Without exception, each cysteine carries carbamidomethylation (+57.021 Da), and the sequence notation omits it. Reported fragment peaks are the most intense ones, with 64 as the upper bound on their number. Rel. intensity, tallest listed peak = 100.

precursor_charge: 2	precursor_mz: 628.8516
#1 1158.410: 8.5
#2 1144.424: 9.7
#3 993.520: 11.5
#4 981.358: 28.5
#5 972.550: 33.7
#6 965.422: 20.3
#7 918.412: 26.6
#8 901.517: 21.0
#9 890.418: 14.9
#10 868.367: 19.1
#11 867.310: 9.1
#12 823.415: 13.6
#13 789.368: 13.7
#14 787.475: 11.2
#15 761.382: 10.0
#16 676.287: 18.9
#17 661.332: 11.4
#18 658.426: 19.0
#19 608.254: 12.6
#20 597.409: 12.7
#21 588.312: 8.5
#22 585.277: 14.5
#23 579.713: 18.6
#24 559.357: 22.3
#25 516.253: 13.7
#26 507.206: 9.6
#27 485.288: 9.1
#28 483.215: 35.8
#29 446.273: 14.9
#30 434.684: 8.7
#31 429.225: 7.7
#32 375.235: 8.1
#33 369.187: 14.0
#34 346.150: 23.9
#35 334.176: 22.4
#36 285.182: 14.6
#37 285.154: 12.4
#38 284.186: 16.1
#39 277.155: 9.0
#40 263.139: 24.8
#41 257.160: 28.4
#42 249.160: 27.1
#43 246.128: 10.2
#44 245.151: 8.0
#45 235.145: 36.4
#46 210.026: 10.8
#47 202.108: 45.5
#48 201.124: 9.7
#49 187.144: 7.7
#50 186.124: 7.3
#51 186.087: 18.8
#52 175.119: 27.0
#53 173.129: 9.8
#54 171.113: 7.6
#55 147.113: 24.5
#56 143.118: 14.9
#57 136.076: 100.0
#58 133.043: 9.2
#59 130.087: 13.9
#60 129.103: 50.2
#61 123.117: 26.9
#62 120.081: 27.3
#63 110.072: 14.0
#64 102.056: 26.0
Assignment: AGGVANEVIASIR
ID confidence: confident, 99%
Elemental formula: C53H93N17O18
Mass error: +0.2 ppm
Intensity explained: 20%
Protein's organism: Ectocarpus siliculosus
Annotation: 102.056 [E immonium], 175.119 [y1], 186.087 [b3], 257.160 [a4], 285.154 [b4], 375.235 [y3], 446.273 [y4], 559.357 [y5], 658.426 [y6], 787.475 [y7], 901.517 [y8], 972.550 [y9]

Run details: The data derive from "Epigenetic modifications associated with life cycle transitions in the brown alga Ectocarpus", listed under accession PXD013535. Derived from Ectocarpus siliculosus. Sample conditions: strain: Ec32; material: histones from isolated nuclei; extract: acid-extracted histones, SDS-PAGE gel band, protease digest. For digestion, trypsin was used. Recorded with HCD fragmentation (instrument: Q Exactive HF-X).